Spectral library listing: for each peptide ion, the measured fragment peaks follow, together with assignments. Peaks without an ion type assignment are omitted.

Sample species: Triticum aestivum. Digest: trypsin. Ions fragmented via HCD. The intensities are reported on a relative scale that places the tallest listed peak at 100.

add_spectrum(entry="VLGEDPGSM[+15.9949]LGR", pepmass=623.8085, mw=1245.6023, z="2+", mass_to_charge=[175.119,185.165,213.160,270.183,300.155,302.099,367.187,636.314,669.370,733.368,848.390,970.459,1034.467], RelativeIntensity=[17,100,39,11,10,11,30,13,98,82,12,44,42], assignment=["y1","a2","b2","b3","LGE internal","GED internal","y7^2+","y6","y7-CH4SO","y7","y8","y10-CH4SO","y10"])
How sure: secure

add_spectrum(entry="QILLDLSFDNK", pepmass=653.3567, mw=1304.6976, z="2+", mass_to_charge=[120.081,129.103,130.087,147.113,201.124,207.114,214.155,224.141,229.120,235.109,242.151,244.131,261.157,337.224,342.204,355.237,376.185,523.253,565.336,610.287,723.369,838.394,951.485,1064.561], RelativeIntensity=[100,37,16,26,12,9,36,11,10,5,16,5,21,8,11,5,9,8,6,9,10,21,15,12], assignment=["imm(F)","y1-H2O","y1-NH3","y1","LS internal","SF-CO internal","a2","b2-H2O","LD internal","SF internal","b2","y2-NH3","y2","b3-H2O","LLD internal","b3","y3","y4","b5-H2O","y5","y6","y7","y8","y9"])
How sure: secure

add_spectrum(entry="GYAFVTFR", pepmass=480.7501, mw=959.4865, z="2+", mass_to_charge=[120.081,136.076,158.092,173.129,175.119,191.118,193.098,201.124,219.113,219.150,221.093,221.128,247.144,249.124,292.130,305.161,322.189,406.211,423.236,522.304,669.374,740.410], RelativeIntensity=[100,50,7,4,24,11,80,5,8,5,37,4,3,4,24,6,3,6,16,31,34,44], assignment=["imm(F)","imm(Y)","y1-NH3","VT-CO internal","y1","AF-CO internal","a2","VT internal","AF internal","FV-CO internal","b2","TF-CO internal","FV internal","TF internal","b3","y2-NH3","y2","y3-NH3","y3","y4","y5","y6"])
How sure: secure

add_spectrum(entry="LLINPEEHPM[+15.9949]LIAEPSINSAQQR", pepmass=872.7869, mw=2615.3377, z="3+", mass_to_charge=[110.071,175.120,185.093,199.181,200.141,227.104,227.176,228.135,267.111,340.262,341.220,356.145,485.255,493.206,500.764,502.278,589.316,703.350,816.438,895.467,903.468,946.501,983.493,1000.521,1050.038,1050.534,1073.537,1082.043,1107.060,1129.567,1139.057,1139.550,1190.599,1195.604,1200.599,1313.690,1426.778,1606.862,1670.865], RelativeIntensity=[21,15,8,100,6,5,95,17,6,9,5,7,6,14,17,6,11,28,12,5,14,5,7,98,11,21,5,28,8,18,13,21,5,12,36,10,7,26,18], assignment=["imm(H)","y1","PS internal","a2","IN-CO internal","PE internal","b2","IN internal","EH internal","b3","LIN internal","PEE internal","y4-NH3","PEEH internal","y9^2+","y4","y5","y6","y7","y16-H2O^2+","y8","b8","y9-NH3","y9","y19-CH4SO^2+","y19-CH4SO^2+ M+1","y19-NH3^2+","y19^2+","y20-CH4SO^2+","y10","y20^2+","y20^2+ M+1","b10","y21^2+","y11","y12","y13","y15-CH4SO","y15"])
How sure: secure

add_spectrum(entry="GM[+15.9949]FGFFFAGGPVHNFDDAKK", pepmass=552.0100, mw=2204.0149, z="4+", mass_to_charge=[110.072,120.081,129.103,130.087,147.113,191.119,200.140,205.063,212.103,219.112,252.109,275.207,346.248,448.231,461.275,487.740,492.224,556.227,585.801,614.305,639.292,642.821,678.340,703.286,837.410,974.468], RelativeIntensity=[15,100,42,12,17,3,3,3,3,3,2,3,4,3,3,3,4,4,3,3,9,8,7,4,5,6], assignment=["imm(H)","imm(F)","y1-H2O","y1-NH3","y1","FA-CO internal","AK internal","b2","GGP internal","FA internal","HN internal","y2","y3","PVHN internal","y4","y8^2+","b5-CH4SO","b5","y10^2+","y11^2+","b6-CH4SO","y12^2+","y13^2+","b6","y7","y8"])
How sure: secure